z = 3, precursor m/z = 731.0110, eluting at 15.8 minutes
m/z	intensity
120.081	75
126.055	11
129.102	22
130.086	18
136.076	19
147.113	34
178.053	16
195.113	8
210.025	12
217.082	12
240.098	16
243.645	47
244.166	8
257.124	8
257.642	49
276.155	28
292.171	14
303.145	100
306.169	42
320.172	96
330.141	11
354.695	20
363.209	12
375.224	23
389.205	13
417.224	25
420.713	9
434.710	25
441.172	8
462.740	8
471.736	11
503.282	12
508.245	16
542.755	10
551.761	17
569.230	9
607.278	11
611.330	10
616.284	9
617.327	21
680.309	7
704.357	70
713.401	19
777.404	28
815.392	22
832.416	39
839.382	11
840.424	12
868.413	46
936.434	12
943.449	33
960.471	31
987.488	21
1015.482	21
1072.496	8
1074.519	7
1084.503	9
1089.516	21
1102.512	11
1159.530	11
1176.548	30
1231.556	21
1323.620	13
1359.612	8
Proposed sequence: YRPPPPC(cam)FSEQQSNQVEK (99%)
Mass error: -2.4 ppm
Matched intensity: 84%
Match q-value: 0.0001
Organism: Homo sapiens
Precursor neutral mass: 2190.011 Da
Order not fixed by the main ion series: Y1-R2
Matched peaks: [(303.145, "b2-NH3"), (320.172, "b2"), (120.081, "immonium F"), (704.357, "y6"), (257.642, "b4²⁺"), (868.413, "b7"), (306.169, "b5²⁺"), (832.416, "y7"), (147.113, "y1"), (943.449, "y8-NH3"), (960.471, "y8"), (1176.548, "y10"), (276.155, "y2"), (417.224, "b3"), (434.710, "b7²⁺"), (375.224, "y3"), (129.102, "y1-H2O"), (815.392, "y7-NH3"), (1231.556, "b10"), (987.488, "a8"), (617.327, "y5"), (1015.482, "b8"), (1089.516, "y9"), (354.695, "b6²⁺"), (136.076, "immonium Y"), (130.086, "y1-NH3"), (551.761, "b9²⁺"), (508.245, "b8²⁺"), (1323.620, "y11"), (936.434, "y16²⁺"), (840.424, "a7"), (503.282, "y4"), (217.082, "internal SE"), (839.382, "y14²⁺"), (330.141, "internal QSN"), (471.736, "y8-H2O²⁺"), (1102.512, "b9"), (1159.530, "y10-NH3"), (607.278, "b10-H2O²⁺"), (611.330, "b5"), (542.755, "b9-H2O²⁺"), (1084.503, "b9-H2O"), (616.284, "b10²⁺"), (257.124, "internal QQ"), (195.113, "internal PP"), (1072.496, "y9-NH3"), (1359.612, "b11"), (680.309, "b11²⁺"), (1074.519, "a9")]

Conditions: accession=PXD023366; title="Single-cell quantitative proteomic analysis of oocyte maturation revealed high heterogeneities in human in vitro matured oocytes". The sample was taken from Homo sapiens. Sample conditions: material: oocyte (single cell); time: germinal vesicle stage; treatment: none (immature). Enzyme: trypsin. Recorded with HCD fragmentation (instrument: Q Exactive HF).